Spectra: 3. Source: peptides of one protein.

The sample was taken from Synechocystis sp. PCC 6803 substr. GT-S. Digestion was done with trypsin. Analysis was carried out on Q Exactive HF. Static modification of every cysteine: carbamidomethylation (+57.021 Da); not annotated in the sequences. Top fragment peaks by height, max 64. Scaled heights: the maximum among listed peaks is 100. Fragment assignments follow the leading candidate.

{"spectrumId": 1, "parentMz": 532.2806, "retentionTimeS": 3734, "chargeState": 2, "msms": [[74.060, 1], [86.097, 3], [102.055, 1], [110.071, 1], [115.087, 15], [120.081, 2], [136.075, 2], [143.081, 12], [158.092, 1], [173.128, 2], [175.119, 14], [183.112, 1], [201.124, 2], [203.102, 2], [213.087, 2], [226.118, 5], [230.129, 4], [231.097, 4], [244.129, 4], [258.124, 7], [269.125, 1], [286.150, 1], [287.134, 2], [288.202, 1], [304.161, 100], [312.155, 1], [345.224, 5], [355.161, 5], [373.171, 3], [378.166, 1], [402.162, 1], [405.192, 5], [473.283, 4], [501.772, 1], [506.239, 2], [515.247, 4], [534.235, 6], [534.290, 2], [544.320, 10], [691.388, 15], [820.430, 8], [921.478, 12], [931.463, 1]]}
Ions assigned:
ion	m/z
y1	175.119
y2	288.202
y3	345.224
y4	473.283
y5	544.320
y6	691.388
y7	820.430
y8	921.478
b1	143.081
b2	244.129
b3	373.171
y1-NH3	158.092
b2-H2O	226.118
b3-H2O	355.161
a1	115.087
TE-CO internal	203.102
TE-H2O internal	213.087
TE internal	231.097
TEF internal	378.166
immonium T	74.060
immonium L/I	86.097
immonium E	102.055
immonium F	120.081
Top candidate: [Carbamyl]-VTEFAQGLR
How sure: 90%

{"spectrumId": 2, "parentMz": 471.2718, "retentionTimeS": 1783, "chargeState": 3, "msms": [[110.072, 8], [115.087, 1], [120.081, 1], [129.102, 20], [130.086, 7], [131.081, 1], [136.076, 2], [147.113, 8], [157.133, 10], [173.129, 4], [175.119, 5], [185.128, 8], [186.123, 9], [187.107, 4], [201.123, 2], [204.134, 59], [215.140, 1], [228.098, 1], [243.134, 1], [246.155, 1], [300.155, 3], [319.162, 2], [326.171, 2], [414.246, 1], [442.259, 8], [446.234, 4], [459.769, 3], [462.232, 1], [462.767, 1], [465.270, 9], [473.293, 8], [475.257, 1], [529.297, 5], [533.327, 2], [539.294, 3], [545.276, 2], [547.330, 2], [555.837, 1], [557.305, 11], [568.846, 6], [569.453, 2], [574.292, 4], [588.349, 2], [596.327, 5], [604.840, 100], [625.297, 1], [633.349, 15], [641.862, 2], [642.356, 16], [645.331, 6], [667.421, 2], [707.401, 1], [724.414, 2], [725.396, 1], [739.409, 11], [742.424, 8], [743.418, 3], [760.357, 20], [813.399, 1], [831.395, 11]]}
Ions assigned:
ion	m/z
y1	147.113
y2	204.134
y3	319.162
y5	529.297
y7	742.424
b5	557.305
b8²⁺	442.259
b10²⁺	547.330
b11²⁺	604.840
b12²⁺	633.349
y1-H2O	129.102
y1-NH3	130.086
y2-H2O	186.123
y2-NH3	187.107
y7-H2O	724.414
y7-NH3	725.396
y9-H2O²⁺	462.767
b2-NH3²⁺	120.081
b5-H2O	539.294
b11-NH3²⁺	596.327
precursor-H2O³⁺	465.270
SL-CO internal	173.129
SL internal	201.123
PID internal	326.171
SLGR internal	414.246
Top candidate: RVVDSLGRPIDGK
How sure: 99%

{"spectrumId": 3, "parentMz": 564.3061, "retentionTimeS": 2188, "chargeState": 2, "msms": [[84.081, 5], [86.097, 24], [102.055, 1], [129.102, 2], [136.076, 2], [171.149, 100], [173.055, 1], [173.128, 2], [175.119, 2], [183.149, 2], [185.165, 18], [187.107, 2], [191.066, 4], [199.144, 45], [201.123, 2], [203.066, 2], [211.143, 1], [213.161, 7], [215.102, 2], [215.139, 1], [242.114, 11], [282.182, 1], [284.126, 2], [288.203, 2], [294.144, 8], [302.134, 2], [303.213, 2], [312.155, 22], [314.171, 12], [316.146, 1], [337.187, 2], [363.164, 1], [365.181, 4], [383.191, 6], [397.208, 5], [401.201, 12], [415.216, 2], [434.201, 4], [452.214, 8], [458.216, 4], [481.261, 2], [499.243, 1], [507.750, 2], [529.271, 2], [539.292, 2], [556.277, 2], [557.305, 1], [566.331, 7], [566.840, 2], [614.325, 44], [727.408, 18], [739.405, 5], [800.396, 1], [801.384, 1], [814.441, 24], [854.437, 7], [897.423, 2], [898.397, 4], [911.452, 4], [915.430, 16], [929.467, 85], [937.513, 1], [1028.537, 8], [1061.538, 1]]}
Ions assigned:
ion	m/z
y2	191.066
y5	557.305
y6	614.325
y8	814.441
y9	929.467
y10	1028.537
b2	199.144
b3	314.171
b4	401.201
b7	727.408
y2-H2O	173.055
y5-H2O	539.292
y9-H2O	911.452
b4-H2O	383.191
a2	171.149
SL-CO internal	173.128
PI-CO internal	183.149
VD-CO internal	187.107
SL internal	201.123
DS internal	203.066
PI internal	211.143
VD internal	215.102
VDS-H2O internal	284.126
VDS internal	302.134
VDSL internal	415.216
immonium L/I	86.097
Top candidate: VVDSLGRPIDG
How sure: 99%

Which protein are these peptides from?
ATP synthase subunit alpha (atpA, P27179).

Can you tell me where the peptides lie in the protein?
RVVDSLGRPIDGK (107-119), VVDSLGRPIDG (108-118), VTEFAQGLR (454-462).

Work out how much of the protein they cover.
4%, that is 22 of 503 residues.